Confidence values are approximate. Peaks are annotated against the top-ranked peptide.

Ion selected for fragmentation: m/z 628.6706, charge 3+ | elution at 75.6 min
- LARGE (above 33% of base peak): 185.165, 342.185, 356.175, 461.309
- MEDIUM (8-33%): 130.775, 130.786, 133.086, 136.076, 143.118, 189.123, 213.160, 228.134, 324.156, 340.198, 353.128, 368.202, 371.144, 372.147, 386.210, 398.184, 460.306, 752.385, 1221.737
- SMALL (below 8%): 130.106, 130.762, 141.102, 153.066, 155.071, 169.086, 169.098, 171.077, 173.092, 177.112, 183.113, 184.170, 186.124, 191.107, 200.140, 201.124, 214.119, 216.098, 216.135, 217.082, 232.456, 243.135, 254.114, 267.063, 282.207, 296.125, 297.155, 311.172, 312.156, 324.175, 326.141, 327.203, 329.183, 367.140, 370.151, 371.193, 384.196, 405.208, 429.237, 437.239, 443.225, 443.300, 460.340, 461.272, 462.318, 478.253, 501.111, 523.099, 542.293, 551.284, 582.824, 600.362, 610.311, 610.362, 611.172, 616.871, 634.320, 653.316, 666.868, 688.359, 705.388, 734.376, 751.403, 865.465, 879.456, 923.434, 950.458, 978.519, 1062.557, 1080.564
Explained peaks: {"189.123": "y(2) +AV", "478.253": "y(5) +TST", "705.388": "y(7) +QV", "213.160": "b(2) +VI", "429.237": "b(4) +ES", "752.385": "b(7) +PPE", "865.465": "b(8) +I", "1080.564": "b(10) +NT", "688.359": "y(7)-NH3", "734.376": "b(7)-H2O", "1062.557": "b(10)-H2O", "185.165": "a(2)"}
Peptide matches:
1. VIESPPEINTVQVTSTAV (high, 90%)
Modified residues: none | Calculated monoisotopic mass: 1882.9888 Da | Share of listed intensity explained: 14% | Cleavages seen: 8 of 17 | Organism: Bos taurus | Order not fixed by the main ion series: V1-I2, E3-S4, P5-E7, N9-T10, Q12-V13, T14-T16, A17-V18

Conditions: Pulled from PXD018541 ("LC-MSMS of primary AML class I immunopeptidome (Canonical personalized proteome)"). Organism of origin: Homo sapiens. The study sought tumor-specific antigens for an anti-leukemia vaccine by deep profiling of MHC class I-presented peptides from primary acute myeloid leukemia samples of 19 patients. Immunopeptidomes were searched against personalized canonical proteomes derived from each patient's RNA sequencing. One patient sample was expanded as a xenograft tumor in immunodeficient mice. Sample conditions: material: leukemic blasts; clinical group: acute myeloid leukemia; extract: MHC class I peptides. The analysis was done without digesting the sample with a protease. Which instrument? Q Exactive HF.